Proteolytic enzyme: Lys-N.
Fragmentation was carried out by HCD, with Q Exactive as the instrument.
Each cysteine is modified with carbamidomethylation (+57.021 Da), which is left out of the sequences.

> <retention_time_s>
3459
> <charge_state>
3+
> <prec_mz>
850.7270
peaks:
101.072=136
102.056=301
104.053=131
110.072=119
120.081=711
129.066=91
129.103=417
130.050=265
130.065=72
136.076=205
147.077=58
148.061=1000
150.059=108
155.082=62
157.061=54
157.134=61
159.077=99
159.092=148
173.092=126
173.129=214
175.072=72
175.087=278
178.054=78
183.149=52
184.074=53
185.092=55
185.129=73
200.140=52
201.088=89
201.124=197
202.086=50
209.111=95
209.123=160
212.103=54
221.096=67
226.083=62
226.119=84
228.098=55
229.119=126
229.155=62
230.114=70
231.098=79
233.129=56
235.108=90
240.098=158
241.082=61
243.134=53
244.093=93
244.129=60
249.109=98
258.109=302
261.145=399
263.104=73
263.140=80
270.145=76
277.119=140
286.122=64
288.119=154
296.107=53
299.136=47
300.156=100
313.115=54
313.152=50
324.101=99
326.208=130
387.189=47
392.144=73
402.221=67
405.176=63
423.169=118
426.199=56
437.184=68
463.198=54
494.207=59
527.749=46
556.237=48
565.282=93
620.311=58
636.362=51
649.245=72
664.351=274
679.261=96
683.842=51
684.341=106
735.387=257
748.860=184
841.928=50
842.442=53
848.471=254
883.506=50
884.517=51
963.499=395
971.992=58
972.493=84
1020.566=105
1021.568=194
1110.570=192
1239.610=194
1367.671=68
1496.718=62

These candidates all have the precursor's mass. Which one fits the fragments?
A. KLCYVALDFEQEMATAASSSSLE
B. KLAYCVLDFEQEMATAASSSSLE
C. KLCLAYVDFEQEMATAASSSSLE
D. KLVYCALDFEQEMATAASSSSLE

A, namely KLCYVALDFEQEMATAASSSSLE.

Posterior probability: 90%
Fragment matches: 101.072 is immonium Q; 102.056 is immonium E; 104.053 is immonium M; 120.081 is immonium F; 130.050 is y1-H2O; 136.076 is immonium Y; 148.061 is y1; 212.103 is internal-AAS-H2O; 226.119 is internal-ATA-H2O; 230.114 is internal-AAS; 243.134 is y2-H2O; 244.129 is internal-ATA; 261.145 is y2; 300.156 is internal-ALD; 392.144 is internal-DFE; 402.221 is b3; 405.176 is internal-FEQ; 423.169 is internal-CYV; 437.184 is internal-LCY; 494.207 is internal-CYVA; 565.282 is b4; 620.311 is b10++; 664.351 is b5; 684.341 is b11++; 735.387 is b6; 748.860 is b12++; 848.471 is b7; 963.499 is b8; 1110.570 is b9; 1239.610 is b10; 1367.671 is b11; 1496.718 is b12